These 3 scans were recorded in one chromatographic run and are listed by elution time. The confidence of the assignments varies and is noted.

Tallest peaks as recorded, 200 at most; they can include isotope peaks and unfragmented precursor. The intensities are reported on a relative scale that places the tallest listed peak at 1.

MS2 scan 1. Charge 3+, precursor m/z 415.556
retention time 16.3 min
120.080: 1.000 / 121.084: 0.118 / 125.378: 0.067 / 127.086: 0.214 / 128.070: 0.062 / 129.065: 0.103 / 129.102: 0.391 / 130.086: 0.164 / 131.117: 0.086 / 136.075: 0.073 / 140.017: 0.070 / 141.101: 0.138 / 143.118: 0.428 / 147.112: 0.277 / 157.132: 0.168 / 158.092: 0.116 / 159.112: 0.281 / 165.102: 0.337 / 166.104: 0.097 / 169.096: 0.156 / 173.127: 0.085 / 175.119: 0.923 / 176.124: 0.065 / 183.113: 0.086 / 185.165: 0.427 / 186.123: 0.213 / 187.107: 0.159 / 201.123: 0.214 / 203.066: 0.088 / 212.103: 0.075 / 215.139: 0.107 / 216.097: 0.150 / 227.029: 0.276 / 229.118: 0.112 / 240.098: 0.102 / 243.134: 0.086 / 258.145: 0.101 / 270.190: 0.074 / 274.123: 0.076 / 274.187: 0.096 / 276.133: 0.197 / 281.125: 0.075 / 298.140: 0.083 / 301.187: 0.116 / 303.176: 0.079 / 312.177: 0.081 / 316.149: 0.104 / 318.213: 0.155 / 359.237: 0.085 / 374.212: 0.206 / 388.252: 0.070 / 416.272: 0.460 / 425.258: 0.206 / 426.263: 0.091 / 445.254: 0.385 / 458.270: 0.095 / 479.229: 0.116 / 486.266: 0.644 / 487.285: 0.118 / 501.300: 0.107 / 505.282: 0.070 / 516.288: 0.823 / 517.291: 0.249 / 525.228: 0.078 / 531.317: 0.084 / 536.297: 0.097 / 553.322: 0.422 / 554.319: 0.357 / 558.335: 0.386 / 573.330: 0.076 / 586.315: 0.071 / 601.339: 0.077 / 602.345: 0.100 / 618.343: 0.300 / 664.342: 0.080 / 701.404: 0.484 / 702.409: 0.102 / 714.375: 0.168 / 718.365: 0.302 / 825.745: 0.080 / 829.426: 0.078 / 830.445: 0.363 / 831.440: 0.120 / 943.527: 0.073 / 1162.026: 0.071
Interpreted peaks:
  175.119 y1
  303.176 y2
  374.212 y3
  445.254 y4
  516.288 y5
  701.404 y6
  830.445 y7
  943.527 y8
  187.107 b2
  158.092 y1-NH3
  169.096 b2-H2O
  159.112 a2
  298.140 SDL-H2O internal
  316.149 SDL internal
  176.124 y1 M+1
  517.291 y5 M+1
  702.409 y6 M+1
Matches:
#1 VSDLEK[Carbamidomethyl]AAAQR	more likely than not

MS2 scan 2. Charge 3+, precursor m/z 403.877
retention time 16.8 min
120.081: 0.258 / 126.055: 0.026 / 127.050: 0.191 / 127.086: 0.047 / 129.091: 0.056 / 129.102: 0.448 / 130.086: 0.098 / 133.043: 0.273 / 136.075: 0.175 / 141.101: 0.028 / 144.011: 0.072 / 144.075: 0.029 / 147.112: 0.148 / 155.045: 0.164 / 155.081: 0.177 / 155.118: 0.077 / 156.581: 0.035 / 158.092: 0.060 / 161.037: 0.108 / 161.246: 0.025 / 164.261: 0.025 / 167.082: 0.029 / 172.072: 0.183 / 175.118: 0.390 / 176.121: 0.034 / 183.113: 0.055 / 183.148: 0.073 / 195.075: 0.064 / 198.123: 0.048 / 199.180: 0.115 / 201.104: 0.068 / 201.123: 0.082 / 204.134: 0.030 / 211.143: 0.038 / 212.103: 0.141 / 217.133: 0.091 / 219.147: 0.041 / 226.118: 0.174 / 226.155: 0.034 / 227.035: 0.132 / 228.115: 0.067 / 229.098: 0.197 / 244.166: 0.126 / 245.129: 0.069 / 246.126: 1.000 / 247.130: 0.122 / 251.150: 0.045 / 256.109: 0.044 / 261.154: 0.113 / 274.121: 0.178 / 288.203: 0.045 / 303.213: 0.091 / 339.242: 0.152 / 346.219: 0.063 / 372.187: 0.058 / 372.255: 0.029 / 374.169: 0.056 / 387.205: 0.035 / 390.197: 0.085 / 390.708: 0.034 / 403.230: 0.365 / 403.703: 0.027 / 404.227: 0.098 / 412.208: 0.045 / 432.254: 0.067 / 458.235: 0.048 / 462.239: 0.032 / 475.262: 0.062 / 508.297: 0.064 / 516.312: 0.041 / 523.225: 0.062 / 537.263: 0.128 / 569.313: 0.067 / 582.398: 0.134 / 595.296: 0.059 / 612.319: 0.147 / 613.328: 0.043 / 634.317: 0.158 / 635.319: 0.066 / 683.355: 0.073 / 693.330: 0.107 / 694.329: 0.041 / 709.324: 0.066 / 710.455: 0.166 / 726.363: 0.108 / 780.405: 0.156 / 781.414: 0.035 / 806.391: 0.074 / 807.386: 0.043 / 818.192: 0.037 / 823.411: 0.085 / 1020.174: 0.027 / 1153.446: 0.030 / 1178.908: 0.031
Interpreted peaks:
  175.118 y1
  346.219 y2
  475.262 y3
  612.319 y4
  726.363 y5
  823.411 y6
  412.208 y6^2
  274.121 b2
  387.205 b3
  158.092 y1-NH3
  458.235 y3-NH3
  595.296 y4-NH3
  806.391 y6-NH3
  256.109 b2-H2O
  133.043 a1
  246.126 a2
  176.121 y1 M+1
  247.130 a2 M+1
  613.328 y4 M+1
Matches:
#1 C[Carbamidomethyl]IIPNHEK[Carbamyl]R	highly likely
Calculated monoisotopic mass: 1208.6084 Da | Order not fixed by the main ion series: C1-I2

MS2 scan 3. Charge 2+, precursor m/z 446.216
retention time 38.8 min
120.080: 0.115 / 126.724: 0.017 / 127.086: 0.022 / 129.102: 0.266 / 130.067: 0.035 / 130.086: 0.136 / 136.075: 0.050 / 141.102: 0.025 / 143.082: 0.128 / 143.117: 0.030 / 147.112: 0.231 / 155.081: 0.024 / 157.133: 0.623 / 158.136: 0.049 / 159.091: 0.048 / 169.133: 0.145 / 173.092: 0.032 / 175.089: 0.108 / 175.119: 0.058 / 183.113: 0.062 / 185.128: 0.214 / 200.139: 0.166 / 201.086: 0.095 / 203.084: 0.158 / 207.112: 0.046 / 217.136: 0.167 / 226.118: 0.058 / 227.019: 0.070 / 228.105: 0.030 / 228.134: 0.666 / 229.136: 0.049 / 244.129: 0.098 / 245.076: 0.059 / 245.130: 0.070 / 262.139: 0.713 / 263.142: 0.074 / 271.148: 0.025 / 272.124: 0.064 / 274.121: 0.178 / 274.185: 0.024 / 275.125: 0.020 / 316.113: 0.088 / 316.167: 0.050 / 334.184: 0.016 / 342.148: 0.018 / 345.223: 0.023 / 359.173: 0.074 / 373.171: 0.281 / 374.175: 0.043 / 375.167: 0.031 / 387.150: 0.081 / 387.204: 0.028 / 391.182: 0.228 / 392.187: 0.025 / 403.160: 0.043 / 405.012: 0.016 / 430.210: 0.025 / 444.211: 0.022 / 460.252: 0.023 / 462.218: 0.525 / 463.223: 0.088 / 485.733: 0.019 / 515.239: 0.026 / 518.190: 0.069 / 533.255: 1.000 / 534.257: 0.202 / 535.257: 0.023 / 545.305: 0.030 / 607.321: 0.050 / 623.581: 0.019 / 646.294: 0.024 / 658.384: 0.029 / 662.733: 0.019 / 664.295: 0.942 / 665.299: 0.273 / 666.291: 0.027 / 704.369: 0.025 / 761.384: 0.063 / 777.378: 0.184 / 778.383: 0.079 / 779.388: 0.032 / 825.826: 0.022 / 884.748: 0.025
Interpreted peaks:
  147.112 y1
  262.139 y2
  391.182 y3
  462.218 y4
  533.255 y5
  664.295 y6
  777.378 y7
  228.134 b2
  359.173 b3
  430.210 b4
  129.102 y1-H2O
  130.086 y1-NH3
  244.129 y2-H2O
  373.171 y3-H2O
  444.211 y4-H2O
  515.239 y5-H2O
  200.139 a2
  143.082 AA internal
  173.092 AE-CO internal
  175.089 MA-CO internal
  201.086 AE internal
  203.084 MA internal
  217.136 LM-CO internal
  245.076 ED internal
  245.130 LM internal
  272.124 AAE internal
  274.121 MAA internal
  316.113 AED internal
  316.167 LMA internal
  387.150 AAED internal
  387.204 LMAA internal
  403.160 MAAE internal
  229.136 b2 M+1
  263.142 y2 M+1
  275.125 MAA internal M+1
  374.175 y3-H2O M+1
  392.187 y3 M+1
  463.223 y4 M+1
  534.257 y5 M+1
  535.257 y5 M+2
  665.299 y6 M+1
  778.383 y7 M+1
  779.388 y7 M+2
Matches:
#1 [Carbamyl]-ALMAAEDK	highly likely
Calculated monoisotopic mass: 890.4168 Da | Order not fixed by the main ion series: none

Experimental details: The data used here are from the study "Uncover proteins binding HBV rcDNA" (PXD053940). Species: Homo sapiens. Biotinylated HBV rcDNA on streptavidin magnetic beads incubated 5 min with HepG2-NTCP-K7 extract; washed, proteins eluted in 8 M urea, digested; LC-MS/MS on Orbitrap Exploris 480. The sample: strain: HepG2-NTCP-K7; material: cell extract; time: 5 min; extract: streptavidin bead pull-down, urea elution. The protein sample was treated with trypsin for digestion. MS/MS on Orbitrap Exploris 480, fragmentation by HCD.